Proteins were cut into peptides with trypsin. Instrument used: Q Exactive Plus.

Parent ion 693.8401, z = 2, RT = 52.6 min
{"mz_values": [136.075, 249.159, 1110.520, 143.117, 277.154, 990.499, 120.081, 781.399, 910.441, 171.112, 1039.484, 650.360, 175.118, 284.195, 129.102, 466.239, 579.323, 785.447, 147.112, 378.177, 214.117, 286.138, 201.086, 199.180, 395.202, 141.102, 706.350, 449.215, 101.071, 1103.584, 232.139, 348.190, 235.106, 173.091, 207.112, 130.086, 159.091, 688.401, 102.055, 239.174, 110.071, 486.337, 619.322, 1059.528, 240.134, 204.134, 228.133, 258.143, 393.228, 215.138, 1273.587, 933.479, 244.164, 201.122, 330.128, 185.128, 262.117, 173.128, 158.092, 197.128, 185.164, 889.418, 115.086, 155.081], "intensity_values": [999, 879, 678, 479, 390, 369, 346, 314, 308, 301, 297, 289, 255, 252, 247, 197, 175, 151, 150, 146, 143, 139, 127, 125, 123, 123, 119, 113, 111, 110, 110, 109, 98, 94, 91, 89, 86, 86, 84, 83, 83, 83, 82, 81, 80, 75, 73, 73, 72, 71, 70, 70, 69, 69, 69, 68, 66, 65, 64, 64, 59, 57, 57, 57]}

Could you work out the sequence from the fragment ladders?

Precursor (2+) at m/z 693.8401: neutral mass 1385.666 Da.

Beginning at water plus a proton (19.018), read the y ions from the C-terminus:
y1 175.118: +156.100 = R
y2 232.139: +57.021 = G
y3 395.202: +163.063 = Y
y4 466.239: +71.037 = A
y5 579.323: +113.084 = L/I
y6 650.360: +71.037 = A
y7 781.399: +131.039 = M
y8 910.441: +129.042 = E
y9 1039.484: +129.043 = E
y10 1110.520: +71.036 = A
y11 1273.587: +163.067 = Y
Remainder from the last y ion to MH+: 113.09 = L/I

b series, read from the N-terminus, starting from a proton (1.007):
b2 277.154: +276.147 = a gap that could be L/I + Y
b3 348.190: +71.036 = A

Answer: the peptide is LYAEEMALAYGR, with calculated mass 1385.665 Da. The masses do not tell L from I, so that choice is not read from the ladders.

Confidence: very high, 99%
What each peak is:
Imm-Y: 136.075
a2: 249.159
y10: 1110.520
b2: 277.154
y7: 781.399
y8: 910.441
y9: 1039.484
y6: 650.360
y1: 175.118
y4: 466.239
y5: 579.323
y3-NH3: 378.177
int. AE: 201.086
y3: 395.202
y4-NH3: 449.215
y2: 232.139
b3: 348.190
int. YA: 235.106
int. AE-CO: 173.091
int. YA-CO: 207.112
Imm-E: 102.055
y11: 1273.587
int. AEE: 330.128
int. AL: 185.128
y1-NH3: 158.092
Probable co-eluting peptide: VAIIGGGLSGLAC(+57.02)AK, charge 2, m/z 693.89; its peaks: y1 147.112, b2 171.112, b3 284.195, y6 619.322, y7 706.350, y10 933.479, y11 990.499, y12 1103.584